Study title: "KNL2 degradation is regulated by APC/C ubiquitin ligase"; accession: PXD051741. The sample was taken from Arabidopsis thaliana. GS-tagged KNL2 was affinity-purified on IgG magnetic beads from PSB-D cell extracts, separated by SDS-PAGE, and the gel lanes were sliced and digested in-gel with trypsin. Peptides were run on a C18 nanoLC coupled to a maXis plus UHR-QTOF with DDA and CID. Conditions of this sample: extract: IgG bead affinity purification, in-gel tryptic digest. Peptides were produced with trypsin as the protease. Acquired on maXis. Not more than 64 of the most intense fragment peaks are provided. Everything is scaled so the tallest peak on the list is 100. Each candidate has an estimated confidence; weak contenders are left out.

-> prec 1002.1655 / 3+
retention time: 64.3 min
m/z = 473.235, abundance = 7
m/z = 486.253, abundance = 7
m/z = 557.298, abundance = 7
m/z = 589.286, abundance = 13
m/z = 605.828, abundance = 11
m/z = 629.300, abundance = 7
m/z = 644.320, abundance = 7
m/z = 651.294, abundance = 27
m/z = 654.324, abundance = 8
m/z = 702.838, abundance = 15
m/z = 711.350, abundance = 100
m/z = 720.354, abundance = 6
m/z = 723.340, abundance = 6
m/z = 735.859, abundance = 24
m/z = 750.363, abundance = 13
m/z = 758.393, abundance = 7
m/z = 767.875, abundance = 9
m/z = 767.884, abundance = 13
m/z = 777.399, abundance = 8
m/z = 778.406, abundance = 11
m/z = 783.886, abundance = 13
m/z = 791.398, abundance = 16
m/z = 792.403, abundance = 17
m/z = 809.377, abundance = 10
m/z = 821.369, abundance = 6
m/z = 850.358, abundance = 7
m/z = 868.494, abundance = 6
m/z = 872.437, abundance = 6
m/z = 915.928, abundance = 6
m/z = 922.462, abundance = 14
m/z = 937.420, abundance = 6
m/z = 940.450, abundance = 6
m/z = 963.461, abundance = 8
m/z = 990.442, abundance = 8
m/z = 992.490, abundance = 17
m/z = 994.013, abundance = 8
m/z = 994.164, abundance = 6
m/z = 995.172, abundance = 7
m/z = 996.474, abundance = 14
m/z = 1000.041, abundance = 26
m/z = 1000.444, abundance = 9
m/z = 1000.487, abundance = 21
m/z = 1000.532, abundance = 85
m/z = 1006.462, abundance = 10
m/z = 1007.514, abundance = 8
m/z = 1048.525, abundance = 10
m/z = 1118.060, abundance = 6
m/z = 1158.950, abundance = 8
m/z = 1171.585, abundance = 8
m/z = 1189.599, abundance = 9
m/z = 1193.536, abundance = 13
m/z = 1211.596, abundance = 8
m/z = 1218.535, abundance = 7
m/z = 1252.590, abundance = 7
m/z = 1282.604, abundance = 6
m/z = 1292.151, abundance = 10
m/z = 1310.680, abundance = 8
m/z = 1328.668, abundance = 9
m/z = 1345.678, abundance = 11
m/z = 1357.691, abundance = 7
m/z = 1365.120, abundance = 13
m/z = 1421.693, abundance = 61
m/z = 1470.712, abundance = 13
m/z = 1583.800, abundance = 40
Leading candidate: SLDFSLPLHTTEEIPNSIM(ox)LVSSSQDK
Probability correct: 0.60
Precursor neutral mass: 3003.475 Da
Interpreted peaks: 651.294 = y6 | 702.838 = y13-NH3++ | 711.350 = y13++ | 735.859 = b13++ | 750.363 = y7 | 792.403 = b14++ | 1171.585 = y21++ | 1357.691 = y13-CH4SO | 1421.693 = y13 | 1470.712 = b13 | 1583.800 = b14